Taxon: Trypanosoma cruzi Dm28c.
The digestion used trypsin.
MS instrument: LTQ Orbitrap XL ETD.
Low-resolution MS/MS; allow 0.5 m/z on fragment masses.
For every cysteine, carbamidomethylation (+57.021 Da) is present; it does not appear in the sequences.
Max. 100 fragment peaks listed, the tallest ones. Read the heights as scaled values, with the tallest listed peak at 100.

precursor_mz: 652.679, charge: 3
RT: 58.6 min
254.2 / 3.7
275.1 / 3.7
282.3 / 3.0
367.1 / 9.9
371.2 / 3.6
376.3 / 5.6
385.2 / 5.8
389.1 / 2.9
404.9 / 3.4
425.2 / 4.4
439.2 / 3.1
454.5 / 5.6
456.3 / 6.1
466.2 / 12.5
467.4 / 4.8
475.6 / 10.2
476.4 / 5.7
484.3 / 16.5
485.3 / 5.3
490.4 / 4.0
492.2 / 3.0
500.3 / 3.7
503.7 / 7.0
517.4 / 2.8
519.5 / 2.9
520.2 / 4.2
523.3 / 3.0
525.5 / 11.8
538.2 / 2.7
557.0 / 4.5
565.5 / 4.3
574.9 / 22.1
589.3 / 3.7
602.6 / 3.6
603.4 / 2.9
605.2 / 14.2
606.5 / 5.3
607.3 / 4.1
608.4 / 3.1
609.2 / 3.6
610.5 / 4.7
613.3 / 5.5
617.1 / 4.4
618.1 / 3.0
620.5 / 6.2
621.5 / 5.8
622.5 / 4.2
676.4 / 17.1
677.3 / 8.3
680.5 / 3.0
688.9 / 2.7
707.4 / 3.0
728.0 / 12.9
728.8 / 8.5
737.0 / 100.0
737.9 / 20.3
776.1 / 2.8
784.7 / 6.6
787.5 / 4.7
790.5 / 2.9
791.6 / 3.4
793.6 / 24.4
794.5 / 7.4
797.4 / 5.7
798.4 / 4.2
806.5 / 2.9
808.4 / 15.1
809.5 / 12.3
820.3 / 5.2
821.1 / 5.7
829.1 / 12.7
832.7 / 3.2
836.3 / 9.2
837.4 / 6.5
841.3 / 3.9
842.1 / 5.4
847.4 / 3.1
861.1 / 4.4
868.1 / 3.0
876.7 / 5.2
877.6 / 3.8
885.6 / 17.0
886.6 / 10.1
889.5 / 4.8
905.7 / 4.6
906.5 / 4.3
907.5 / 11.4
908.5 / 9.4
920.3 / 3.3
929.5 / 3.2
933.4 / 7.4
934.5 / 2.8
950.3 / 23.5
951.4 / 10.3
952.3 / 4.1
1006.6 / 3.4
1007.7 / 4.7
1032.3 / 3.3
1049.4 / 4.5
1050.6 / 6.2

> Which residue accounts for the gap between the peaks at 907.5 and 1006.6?
Delta = 99.1; match: valine (V) (residue mass 99.1).

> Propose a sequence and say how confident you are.
VSLALPVGAVVNCADNTGAK
ID confidence: 0.99
Alternative assignments: none found

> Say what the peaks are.
275.1: y3 | 371.2: b4 | 466.2: b5-H2O | 467.4: b5-H2O+i | 475.6: y9(2+) | 484.3: b5 | 485.3: b5+i | 525.5: y10(2+) | 574.9: y11(2+) | 605.2: y6 | 676.4: b14(2+) or y7 | 680.5: b7 | 728.0: y15-H2O(2+) | 737.0: y15(2+) | 793.6: y16(2+) | 808.4: b9 | 829.1: y17(2+) | 836.3: y8 | 885.6: y18(2+) | 907.5: b10 | 950.3: y9 | 951.4: y9+i | 1006.6: b11 | 1049.4: y10

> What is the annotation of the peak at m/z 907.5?
Identity of m/z 907.5: b10 - the first 10 residues (VSLALPVGAV), charge 1+.

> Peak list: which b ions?
b4, b5, b7, b9, b10 and b11.

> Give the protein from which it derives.
Large ribosomal subunit protein uL14 (RPL23, Q94776), residues 15 to 34; the same sequence is also encoded elsewhere (other genes: 1).

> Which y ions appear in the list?
y3, y6, y8, y9, y10, y11, y15, y16, y17 and y18.